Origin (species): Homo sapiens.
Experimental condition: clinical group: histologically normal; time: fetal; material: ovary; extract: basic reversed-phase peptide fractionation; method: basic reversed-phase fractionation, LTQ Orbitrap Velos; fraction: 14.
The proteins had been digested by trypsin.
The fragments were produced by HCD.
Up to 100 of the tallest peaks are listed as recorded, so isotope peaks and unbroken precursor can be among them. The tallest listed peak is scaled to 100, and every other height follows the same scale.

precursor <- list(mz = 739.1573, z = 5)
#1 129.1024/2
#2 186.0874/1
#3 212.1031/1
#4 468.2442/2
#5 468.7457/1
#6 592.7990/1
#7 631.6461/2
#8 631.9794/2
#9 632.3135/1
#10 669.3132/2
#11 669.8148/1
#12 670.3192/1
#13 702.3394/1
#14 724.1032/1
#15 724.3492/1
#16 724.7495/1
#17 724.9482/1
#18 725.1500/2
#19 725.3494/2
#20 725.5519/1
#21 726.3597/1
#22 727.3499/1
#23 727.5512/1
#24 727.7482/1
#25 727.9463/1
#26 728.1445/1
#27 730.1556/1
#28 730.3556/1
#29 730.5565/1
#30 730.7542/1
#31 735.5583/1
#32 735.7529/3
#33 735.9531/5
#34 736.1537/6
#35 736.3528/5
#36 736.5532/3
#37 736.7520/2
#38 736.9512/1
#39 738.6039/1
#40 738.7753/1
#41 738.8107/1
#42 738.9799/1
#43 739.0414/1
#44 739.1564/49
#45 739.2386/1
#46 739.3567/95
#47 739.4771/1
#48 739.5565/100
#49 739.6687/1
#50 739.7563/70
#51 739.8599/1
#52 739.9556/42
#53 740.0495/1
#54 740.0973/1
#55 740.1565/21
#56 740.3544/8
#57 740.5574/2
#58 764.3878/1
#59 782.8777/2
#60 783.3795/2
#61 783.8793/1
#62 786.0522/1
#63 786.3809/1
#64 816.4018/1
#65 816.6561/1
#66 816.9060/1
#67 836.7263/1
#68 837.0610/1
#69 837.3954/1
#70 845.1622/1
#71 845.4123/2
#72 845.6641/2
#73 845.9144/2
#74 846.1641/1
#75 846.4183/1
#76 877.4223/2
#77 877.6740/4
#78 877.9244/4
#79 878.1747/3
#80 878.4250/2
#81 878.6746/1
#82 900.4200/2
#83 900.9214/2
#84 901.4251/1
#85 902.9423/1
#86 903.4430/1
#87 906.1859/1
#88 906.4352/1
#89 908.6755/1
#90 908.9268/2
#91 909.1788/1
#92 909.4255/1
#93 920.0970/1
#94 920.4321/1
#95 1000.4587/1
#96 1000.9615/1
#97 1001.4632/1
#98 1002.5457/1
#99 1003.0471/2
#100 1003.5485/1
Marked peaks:
mz,ion
129.10,y1-H2O+
186.09,b2+
468.24,y8++
468.75,y8++ M+1
592.80,b10++
631.65,y17+++
631.98,y17+++ M+1
632.31,y17+++ M+2
669.31,y12++
669.81,y12++ M+1
670.32,y12++ M+2
724.95,y31^5
725.15,y31^5 M+1
725.35,y31^5 M+2
725.55,y31^5 M+3
735.56,prec-H2O^5
735.75,prec-NH3^5
735.95,prec-NH3^5 M+1
736.15,prec-NH3^5 M+2
736.35,prec-NH3^5 M+3
739.16,prec^5
739.36,prec^5 M+1
739.56,prec^5 M+2
739.76,prec^5 M+3
782.88,y14++
783.38,y14++ M+1
783.88,y14++ M+2
836.73,y22+++
837.06,y22+++ M+1
837.40,y22+++ M+2
900.42,b15++
900.92,b15++ M+1
901.43,b15++ M+2
1000.46,b17++
1000.96,b17++ M+1
1001.46,b17++ M+2
Peptide call: ANEDELKRLDEELEDAEKNLGESEIRDAMMAK
Certainty: very likely
Theoretical neutral mass: 3690.7353 Da; Precursor mass error: +4.0 ppm; Explained intensity: 72%; Residues the ladder does not order: E3-D10, E11-D15, A16-E17, N19-L20, G21-E24, I25-K32